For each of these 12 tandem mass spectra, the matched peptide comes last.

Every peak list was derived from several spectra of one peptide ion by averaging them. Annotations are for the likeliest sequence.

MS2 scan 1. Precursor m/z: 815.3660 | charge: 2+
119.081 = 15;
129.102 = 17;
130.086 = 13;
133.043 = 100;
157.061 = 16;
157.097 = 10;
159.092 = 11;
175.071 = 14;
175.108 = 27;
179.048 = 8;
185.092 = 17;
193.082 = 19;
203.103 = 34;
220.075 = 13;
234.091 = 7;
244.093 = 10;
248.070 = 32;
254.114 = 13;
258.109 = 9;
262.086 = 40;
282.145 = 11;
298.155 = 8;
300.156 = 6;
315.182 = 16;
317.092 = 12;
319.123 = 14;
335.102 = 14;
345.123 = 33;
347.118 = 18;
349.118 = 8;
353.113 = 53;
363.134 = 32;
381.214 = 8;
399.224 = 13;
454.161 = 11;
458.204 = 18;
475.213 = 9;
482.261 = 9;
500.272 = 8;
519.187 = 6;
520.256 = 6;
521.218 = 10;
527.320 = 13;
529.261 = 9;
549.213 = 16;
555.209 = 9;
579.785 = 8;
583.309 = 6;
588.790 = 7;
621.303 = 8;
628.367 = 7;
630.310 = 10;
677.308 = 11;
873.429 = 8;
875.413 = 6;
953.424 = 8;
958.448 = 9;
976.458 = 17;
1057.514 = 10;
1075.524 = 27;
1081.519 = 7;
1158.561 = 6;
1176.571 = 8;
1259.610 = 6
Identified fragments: 133.043 = imm(C(cam)); 159.092 = imm(W); 175.071 = y2-H2O; 175.108 = a2; 185.092 = b2-H2O; 193.082 = y2; 203.103 = b2; 220.075 = C[Carbamidomethyl]S-CO internal; 234.091 = TC[Carbamidomethyl]-CO internal; 248.070 = C[Carbamidomethyl]S internal; 262.086 = TC[Carbamidomethyl] internal; 282.145 = PTT-H2O internal; 300.156 = PTT internal; 315.182 = WK internal; 319.123 = C[Carbamidomethyl]W-CO internal; 335.102 = y3-H2O; 345.123 = b3-H2O; 347.118 = C[Carbamidomethyl]W internal; 349.118 = TC[Carbamidomethyl]S internal; 353.113 = y3; 363.134 = b3; 399.224 = PTTV internal; 454.161 = y4; 475.213 = C[Carbamidomethyl]WK internal; 500.272 = PTTVT internal; 521.218 = a4; 529.261 = b9-H2O++; 549.213 = b4; 555.209 = y5; 579.785 = b10-H2O++; 588.790 = b10++; 630.310 = b11-H2O++; 677.308 = b5; 875.413 = b7; 953.424 = y9; 958.448 = b8-H2O; 976.458 = b8; 1057.514 = b9-H2O; 1075.524 = b9; 1081.519 = y10; 1158.561 = b10-H2O; 1176.571 = b10; 1259.610 = b11-H2O
Plausible peptides:
* TTC[Carbamidomethyl]WKPTTVTTC[Carbamidomethyl]SS: almost certain, 99%
Modified residues: carbamidomethylation on C3 and carbamidomethylation on C12

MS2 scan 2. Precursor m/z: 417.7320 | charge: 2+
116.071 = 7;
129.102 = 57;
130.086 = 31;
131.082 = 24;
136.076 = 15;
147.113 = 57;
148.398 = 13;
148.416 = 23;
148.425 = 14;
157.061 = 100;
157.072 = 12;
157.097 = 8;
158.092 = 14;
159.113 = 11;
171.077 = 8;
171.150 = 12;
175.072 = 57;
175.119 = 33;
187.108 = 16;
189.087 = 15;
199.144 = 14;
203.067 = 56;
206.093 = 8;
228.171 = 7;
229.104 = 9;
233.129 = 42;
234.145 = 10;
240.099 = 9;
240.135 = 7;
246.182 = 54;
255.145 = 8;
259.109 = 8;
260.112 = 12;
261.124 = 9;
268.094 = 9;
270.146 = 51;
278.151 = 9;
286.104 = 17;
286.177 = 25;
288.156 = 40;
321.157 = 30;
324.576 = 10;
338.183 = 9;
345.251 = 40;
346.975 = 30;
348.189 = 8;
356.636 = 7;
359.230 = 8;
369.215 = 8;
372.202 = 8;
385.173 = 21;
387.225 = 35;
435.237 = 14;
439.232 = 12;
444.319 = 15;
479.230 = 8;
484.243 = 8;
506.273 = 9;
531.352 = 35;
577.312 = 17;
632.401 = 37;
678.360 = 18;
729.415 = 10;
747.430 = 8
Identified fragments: 129.102 = y1-H2O; 130.086 = y1-NH3; 147.113 = y1; 175.072 = a2; 203.067 = b2; 228.171 = y2-H2O; 246.182 = y2; 270.146 = TSV-H2O internal; 286.104 = b3-H2O; 286.177 = SVV internal; 288.156 = TSV internal; 345.251 = y3; 387.225 = TSVV internal; 444.319 = y4; 531.352 = y5; 632.401 = y6; 729.415 = y7-H2O; 747.430 = y7
Plausible peptides:
* SDTSVVVK: almost certain, 99%
Modified residues: none

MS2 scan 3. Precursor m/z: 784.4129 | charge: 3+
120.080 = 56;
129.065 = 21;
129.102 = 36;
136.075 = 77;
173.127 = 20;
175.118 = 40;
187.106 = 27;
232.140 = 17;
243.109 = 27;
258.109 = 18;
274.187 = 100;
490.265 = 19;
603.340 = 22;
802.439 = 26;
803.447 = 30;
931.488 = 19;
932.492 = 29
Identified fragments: 136.075 = imm(Y); 175.118 = y1; 274.187 = y2; 490.265 = y4; 603.340 = y5; 803.447 = y7; 931.488 = b16++; 932.492 = y8
Plausible peptides:
* KISTLYYQLGDHELSLSEVR: highly likely, 90%
Modified residues: none
Taxon: Homo sapiens

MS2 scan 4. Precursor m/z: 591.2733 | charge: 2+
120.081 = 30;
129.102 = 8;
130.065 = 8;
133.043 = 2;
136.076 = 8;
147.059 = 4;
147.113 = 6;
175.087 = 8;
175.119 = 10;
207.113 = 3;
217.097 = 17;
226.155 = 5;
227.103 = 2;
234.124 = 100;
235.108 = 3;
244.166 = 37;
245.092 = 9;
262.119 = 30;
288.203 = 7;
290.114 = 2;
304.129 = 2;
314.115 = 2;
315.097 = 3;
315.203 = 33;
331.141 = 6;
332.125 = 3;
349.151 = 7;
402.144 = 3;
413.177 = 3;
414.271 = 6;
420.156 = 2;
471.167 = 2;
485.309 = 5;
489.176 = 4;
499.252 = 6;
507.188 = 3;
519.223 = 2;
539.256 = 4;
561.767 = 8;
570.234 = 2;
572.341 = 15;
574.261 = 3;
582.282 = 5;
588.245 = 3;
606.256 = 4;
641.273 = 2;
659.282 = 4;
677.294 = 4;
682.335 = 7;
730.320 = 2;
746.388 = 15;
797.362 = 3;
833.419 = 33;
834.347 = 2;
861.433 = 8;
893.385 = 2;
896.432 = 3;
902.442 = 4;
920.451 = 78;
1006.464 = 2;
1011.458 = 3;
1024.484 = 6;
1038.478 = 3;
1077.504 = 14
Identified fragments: 175.119 = y1; 539.256 = y10-NH3++; 582.282 = p-H2O++; 746.388 = y6; 833.419 = y7; 893.385 = b9; 902.442 = y8-H2O; 920.451 = y8; 1077.504 = y10-NH3
Plausible peptides:
* SSSSSQESLNR: almost certain, 99%
Modified residues: none

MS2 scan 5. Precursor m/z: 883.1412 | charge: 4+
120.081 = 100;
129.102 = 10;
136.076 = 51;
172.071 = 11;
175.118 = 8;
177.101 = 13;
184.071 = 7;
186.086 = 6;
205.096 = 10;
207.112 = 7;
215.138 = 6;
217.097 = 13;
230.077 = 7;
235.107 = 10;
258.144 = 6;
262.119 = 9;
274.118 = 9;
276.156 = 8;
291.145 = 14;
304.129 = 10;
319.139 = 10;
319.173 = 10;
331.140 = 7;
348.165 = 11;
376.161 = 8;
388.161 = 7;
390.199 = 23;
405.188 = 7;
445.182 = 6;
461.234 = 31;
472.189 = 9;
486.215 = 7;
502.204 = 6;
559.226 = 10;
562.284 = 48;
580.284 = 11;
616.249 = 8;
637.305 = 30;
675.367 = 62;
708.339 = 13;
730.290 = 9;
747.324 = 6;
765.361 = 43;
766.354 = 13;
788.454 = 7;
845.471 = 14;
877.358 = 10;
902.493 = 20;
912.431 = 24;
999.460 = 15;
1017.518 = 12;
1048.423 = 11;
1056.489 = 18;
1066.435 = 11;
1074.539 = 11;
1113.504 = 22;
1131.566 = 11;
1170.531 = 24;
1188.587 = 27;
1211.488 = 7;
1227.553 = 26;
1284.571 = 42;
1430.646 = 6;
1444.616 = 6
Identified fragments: 120.081 = imm(F); 129.102 = y1-H2O; 136.076 = imm(Y); 172.071 = b3; 177.101 = GF-CO internal; 186.086 = AN internal; 205.096 = GF internal; 215.138 = LT internal; 230.077 = GGD internal; 258.144 = y2-H2O; 262.119 = GGF internal; 276.156 = y2; 291.145 = a4; 319.139 = b4; 348.165 = a5; 376.161 = b5; 390.199 = y3; 461.234 = y4; 472.189 = b7-H2O; 559.226 = b8-H2O; 562.284 = y5; 616.249 = b9-H2O; 675.367 = y6; 730.290 = b11-H2O; 788.454 = y7; 845.471 = y8; 877.358 = b12-H2O; 902.493 = y9; 1017.518 = y10; 1048.423 = b15-H2O; 1066.435 = b15; 1074.539 = y11; 1113.504 = y26-H2O++; 1131.566 = y12; 1188.587 = y13; 1211.488 = b16-H2O
Plausible peptides:
* GGGFGGGSGGGFGGGYGSGFGGFGGFGGGAGGGDGGILTANEK: highly likely, 90%
Modified residues: none
Taxon: Homo sapiens

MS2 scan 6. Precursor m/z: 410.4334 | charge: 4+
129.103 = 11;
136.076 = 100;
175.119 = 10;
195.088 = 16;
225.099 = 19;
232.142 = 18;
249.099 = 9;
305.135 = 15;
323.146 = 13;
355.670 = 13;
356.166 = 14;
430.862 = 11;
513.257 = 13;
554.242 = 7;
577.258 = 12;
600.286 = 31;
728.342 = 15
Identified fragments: 136.076 = imm(Y); 175.119 = y1; 195.088 = HG internal; 225.099 = SH internal; 232.142 = y2; 323.146 = GQH internal; 355.670 = y7-H2O++; 356.166 = y7-NH3++; 430.862 = y13+++; 513.257 = y5; 577.258 = y12++; 600.286 = y6; 728.342 = y7
Plausible peptides:
* YGQHGSGSHQSSGHGR: highly likely, 90%
Modified residues: none
Taxon: Homo sapiens

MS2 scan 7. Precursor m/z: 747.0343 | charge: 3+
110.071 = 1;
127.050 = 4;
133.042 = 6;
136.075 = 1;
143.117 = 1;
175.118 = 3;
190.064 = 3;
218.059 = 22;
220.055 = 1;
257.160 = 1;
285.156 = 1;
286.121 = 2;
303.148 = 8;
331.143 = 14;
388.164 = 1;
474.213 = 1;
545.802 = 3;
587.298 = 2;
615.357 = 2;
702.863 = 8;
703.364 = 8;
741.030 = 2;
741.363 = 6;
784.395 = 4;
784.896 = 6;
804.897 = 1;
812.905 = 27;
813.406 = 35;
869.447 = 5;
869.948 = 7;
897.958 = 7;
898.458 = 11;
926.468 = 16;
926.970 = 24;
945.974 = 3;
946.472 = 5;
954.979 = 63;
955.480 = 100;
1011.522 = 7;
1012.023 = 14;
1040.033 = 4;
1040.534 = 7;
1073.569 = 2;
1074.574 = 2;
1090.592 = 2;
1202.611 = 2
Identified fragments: 133.042 = a1; 136.075 = imm(Y); 175.118 = y1; 190.064 = a2; 218.059 = b2; 285.156 = GIGG internal; 303.148 = a3; 331.143 = b3; 388.164 = b4; 545.802 = y11++; 615.357 = y5-NH3; 702.863 = y14++; 703.364 = y14++ isotope; 741.030 = p-H2O+++; 741.363 = p-NH3+++; 784.395 = y15++; 784.896 = y15++ isotope; 812.905 = y16++; 813.406 = y16++ isotope; 869.447 = y17++; 869.948 = y17++ isotope; 897.958 = y18++; 898.458 = y18++ isotope; 926.468 = y19++; 926.970 = y19++ isotope; 945.974 = y20-H2O++; 946.472 = y20-NH3++; 954.979 = y20++; 955.480 = y20++ isotope; 1011.522 = y21++; 1012.023 = y21++ isotope; 1040.033 = y22++; 1040.534 = y22++ isotope; 1073.569 = y11-NH3; 1074.574 = y11-NH3 isotope; 1090.592 = y11; 1202.611 = y12-NH3
Plausible peptides:
* C[Carbamidomethyl]GIGGGIGYGQEGSSGAVSTRIR: almost certain, 99%
Modified residues: carbamidomethylation on C1

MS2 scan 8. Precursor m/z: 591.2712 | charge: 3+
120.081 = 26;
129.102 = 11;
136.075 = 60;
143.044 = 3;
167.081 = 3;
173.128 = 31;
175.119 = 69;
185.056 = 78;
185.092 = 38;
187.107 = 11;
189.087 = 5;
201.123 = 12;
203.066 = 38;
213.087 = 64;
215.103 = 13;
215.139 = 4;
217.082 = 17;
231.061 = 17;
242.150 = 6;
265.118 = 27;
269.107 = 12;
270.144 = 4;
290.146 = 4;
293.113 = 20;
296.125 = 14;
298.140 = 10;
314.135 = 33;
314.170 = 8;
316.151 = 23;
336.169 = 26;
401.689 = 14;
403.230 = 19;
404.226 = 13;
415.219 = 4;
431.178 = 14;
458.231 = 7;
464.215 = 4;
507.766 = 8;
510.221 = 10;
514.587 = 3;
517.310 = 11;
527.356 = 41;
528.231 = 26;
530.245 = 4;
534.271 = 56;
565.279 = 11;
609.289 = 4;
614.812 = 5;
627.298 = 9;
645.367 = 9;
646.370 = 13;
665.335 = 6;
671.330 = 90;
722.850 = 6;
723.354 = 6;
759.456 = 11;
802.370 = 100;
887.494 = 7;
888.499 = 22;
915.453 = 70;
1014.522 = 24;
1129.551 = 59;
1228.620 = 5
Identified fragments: 173.128 = TV-CO internal; 175.119 = y1; 185.092 = DP-CO internal; 187.107 = VD-CO internal; 189.087 = DT-CO internal; 201.123 = TV internal; 203.066 = a2; 213.087 = DP internal; 215.103 = VD internal; 217.082 = DT internal; 231.061 = b2; 269.107 = MH internal; 290.146 = y2; 296.125 = PDT-H2O internal; 298.140 = DTV-H2O internal; 314.135 = PDT internal; 314.170 = VDV internal; 316.151 = DTV internal; 336.169 = y5++; 401.689 = y6++; 403.230 = y3; 415.219 = TVDV internal; 431.178 = DTVD internal; 458.231 = y7++; 507.766 = y8++; 514.587 = y13+++; 528.231 = PDTVD internal; 534.271 = y4; 565.279 = y9++; 614.812 = y10++; 627.298 = PDTVDV internal; 665.335 = y11++; 671.330 = y5; 722.850 = y12++; 723.354 = y12++ isotope; 802.370 = y6; 915.453 = y7; 1014.522 = y8; 1129.551 = y9; 1228.620 = y10
Plausible peptides:
* DDPDTVDVIMHMLDR: almost certain, 99%
Modified residues: none
Taxon: Homo sapiens

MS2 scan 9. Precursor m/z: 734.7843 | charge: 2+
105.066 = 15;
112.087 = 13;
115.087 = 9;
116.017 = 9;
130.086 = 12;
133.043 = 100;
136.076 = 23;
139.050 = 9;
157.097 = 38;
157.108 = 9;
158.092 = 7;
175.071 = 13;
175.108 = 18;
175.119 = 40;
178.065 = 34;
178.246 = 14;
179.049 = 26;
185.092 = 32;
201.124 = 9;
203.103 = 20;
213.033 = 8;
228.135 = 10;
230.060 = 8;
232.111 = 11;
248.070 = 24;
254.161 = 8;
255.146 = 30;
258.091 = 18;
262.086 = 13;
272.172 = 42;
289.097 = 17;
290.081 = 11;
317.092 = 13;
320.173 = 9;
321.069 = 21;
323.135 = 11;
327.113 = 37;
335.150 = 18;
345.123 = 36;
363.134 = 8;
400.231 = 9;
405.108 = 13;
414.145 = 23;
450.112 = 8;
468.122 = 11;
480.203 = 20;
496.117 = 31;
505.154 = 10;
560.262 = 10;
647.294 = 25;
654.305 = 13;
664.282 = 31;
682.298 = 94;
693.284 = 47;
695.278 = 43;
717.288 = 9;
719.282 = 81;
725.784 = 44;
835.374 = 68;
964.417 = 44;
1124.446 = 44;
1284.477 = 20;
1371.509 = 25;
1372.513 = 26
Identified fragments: 112.087 = imm(R-NH3); 133.043 = imm(C(cam)); 157.097 = a2; 157.108 = y1-H2O; 158.092 = y1-NH3; 175.119 = y1; 185.092 = b2; 254.161 = y2-H2O; 255.146 = y2-NH3; 272.172 = y2; 327.113 = b3-H2O; 345.123 = b3; 400.231 = y3; 450.112 = C[Carbamidomethyl]C[Carbamidomethyl]E internal; 505.154 = b4; 560.262 = y4; 647.294 = y5; 725.784 = p-H2O++; 835.374 = y7; 964.417 = y8; 1124.446 = y9; 1284.477 = y10; 1371.509 = y11; 1372.513 = y11 isotope
Plausible peptides:
* PSC[Carbamidomethyl]C[Carbamidomethyl]ETSSC[Carbamidomethyl]QPR: almost certain, 99%
Modified residues: carbamidomethylation on C3, carbamidomethylation on C4 and carbamidomethylation on C9
Taxon: Homo sapiens

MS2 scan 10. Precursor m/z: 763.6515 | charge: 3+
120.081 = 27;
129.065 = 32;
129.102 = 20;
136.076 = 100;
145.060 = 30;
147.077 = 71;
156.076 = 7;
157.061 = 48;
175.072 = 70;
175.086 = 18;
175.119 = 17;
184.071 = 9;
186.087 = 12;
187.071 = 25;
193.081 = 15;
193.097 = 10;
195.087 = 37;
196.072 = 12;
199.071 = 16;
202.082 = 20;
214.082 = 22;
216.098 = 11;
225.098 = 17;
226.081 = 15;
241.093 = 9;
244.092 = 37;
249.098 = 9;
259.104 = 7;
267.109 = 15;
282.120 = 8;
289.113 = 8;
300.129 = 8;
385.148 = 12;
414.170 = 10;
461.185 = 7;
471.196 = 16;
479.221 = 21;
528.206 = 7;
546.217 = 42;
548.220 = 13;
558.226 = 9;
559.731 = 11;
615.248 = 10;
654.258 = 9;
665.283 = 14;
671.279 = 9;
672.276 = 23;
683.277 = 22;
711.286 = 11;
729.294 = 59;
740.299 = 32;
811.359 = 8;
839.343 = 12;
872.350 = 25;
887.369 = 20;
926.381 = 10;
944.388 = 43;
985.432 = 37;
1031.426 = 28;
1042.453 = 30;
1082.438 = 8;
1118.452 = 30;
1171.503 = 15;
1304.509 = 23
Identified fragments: 120.081 = imm(F); 145.060 = SG internal; 147.077 = a2; 157.061 = b2-H2O; 175.072 = b2; 184.071 = GSG-H2O internal; 186.087 = GQ internal; 187.071 = GE internal; 193.081 = y2; 195.087 = HG internal; 202.082 = GSG internal; 244.092 = b3-H2O; 249.098 = HE-H2O internal; 267.109 = HE internal; 282.120 = HGS internal; 461.185 = GHHE internal; 479.221 = FGHH internal; 528.206 = y5-H2O; 546.217 = y5; 559.731 = y11++; 615.248 = y12-H2O++; 654.258 = b7-NH3; 671.279 = b7; 683.277 = y6; 740.299 = y7; 872.350 = b10; 887.369 = y8; 926.381 = y9-H2O; 944.388 = y9; 985.432 = b11; 1031.426 = y10; 1042.453 = b12; 1118.452 = y11; 1171.503 = b13; 1304.509 = y13
Plausible peptides:
* SSSSGQHGSGLGESSGFGHHESSS: almost certain, 99%
Modified residues: none
Taxon: Homo sapiens

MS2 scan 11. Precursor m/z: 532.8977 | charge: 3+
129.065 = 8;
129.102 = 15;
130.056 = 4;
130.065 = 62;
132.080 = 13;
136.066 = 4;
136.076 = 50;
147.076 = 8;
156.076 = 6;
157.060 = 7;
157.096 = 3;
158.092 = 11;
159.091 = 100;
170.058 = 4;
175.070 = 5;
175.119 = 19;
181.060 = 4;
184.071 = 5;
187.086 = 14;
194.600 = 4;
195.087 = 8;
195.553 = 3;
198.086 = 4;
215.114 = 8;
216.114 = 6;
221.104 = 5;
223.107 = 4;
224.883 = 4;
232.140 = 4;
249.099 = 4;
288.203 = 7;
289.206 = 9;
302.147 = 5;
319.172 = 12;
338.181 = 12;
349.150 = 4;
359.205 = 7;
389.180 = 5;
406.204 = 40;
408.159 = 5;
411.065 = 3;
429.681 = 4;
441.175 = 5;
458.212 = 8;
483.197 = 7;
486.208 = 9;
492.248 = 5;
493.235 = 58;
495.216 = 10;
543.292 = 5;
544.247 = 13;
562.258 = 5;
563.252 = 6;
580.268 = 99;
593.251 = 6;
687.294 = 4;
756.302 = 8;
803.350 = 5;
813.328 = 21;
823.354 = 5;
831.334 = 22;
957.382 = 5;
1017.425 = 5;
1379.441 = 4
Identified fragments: 136.076 = imm(Y); 147.076 = SS-CO internal; 157.060 = SS-H2O internal; 158.092 = y1-NH3; 159.091 = imm(W); 175.070 = SS internal; 175.119 = y1; 194.600 = y4-H2O++; 195.087 = HG internal; 215.114 = y2-NH3; 232.140 = y2; 302.147 = y3-NH3; 319.172 = y3; 349.150 = b3; 389.180 = y4-NH3; 406.204 = y4; 458.212 = a4; 486.208 = b4; 493.235 = y5; 562.258 = y6-H2O; 580.268 = y6; 756.302 = b8-H2O; 803.350 = a9; 813.328 = b9-H2O; 831.334 = b9
Plausible peptides:
* YGQHGSGSGWSSSSGR: almost certain, 99%
Modified residues: none
Taxon: Homo sapiens

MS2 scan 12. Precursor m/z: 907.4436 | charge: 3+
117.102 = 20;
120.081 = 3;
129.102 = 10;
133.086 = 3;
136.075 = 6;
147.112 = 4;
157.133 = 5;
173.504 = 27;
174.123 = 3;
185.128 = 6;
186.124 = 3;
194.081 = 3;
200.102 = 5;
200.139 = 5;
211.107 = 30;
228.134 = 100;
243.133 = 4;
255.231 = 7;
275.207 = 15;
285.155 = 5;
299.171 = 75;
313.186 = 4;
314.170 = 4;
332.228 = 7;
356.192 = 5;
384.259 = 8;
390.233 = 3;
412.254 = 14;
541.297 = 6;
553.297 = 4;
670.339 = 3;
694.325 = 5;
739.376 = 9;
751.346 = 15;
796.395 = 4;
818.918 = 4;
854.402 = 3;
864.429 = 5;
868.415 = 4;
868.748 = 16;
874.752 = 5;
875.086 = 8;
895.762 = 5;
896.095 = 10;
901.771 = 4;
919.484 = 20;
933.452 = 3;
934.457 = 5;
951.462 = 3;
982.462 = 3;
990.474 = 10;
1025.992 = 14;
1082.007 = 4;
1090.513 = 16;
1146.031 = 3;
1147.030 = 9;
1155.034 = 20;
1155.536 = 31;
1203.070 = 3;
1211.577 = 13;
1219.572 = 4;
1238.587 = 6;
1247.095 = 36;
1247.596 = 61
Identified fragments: 136.075 = imm(Y); 157.133 = AL-CO internal; 185.128 = AL internal; 186.124 = y2-H2O; 200.102 = QA internal; 200.139 = a2; 211.107 = b2-NH3; 228.134 = b2; 243.133 = LE internal; 299.171 = b3; 313.186 = QAL internal; 314.170 = ALE internal; 332.228 = y3; 384.259 = a4; 412.254 = b4; 541.297 = b5; 670.339 = b6; 796.395 = y6; 818.918 = y13++; 901.771 = p-NH3+++; 933.452 = y15++; 990.474 = y16++; 1025.992 = y17++; 1082.007 = y18-NH3++; 1090.513 = y18++; 1146.031 = y19-H2O++; 1155.034 = y19++; 1155.536 = y19++ isotope; 1203.070 = y20-NH3++; 1211.577 = y20++; 1238.587 = y21-NH3++; 1247.095 = y21++; 1247.596 = y21++ isotope
Plausible peptides:
* VQALEEANNDLENKIQDWYDKKG: highly likely, 90%
Modified residues: none
Taxon: Homo sapiens

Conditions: Taxonomy: Homo sapiens. The fragmentation method was HCD.